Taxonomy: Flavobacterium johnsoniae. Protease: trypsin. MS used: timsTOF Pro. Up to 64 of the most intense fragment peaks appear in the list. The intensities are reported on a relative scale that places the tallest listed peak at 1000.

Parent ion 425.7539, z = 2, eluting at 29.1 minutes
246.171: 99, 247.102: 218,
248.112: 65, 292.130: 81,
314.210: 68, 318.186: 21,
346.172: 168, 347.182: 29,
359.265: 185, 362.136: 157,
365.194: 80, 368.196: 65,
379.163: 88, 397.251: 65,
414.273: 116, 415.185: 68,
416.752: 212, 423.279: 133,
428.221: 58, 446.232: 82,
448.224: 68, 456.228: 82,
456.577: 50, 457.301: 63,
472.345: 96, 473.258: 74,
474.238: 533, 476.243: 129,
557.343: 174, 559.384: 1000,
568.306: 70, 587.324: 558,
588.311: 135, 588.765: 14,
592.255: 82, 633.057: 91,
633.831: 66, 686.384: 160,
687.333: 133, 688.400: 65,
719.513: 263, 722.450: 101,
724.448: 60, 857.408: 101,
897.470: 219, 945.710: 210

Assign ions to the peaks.
292.130 b2
314.210 int SLL
359.265 y3
362.136 b3-17
379.163 b3
416.752 precursor-18^2
472.345 y4
474.238 b4-18
559.384 y5
587.324 b5-18
588.311 b5-17
686.384 b6-18
722.450 y6

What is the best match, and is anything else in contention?
QYSLLVK (confidence 99%)

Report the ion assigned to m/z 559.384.
m/z 559.384 represents y5, namely the last 5 residues (SLLVK), charge 1+.

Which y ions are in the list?
y3, y4, y5 and y6.

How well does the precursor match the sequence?
theoretical_mz=425.7553; error=-3.2 ppm.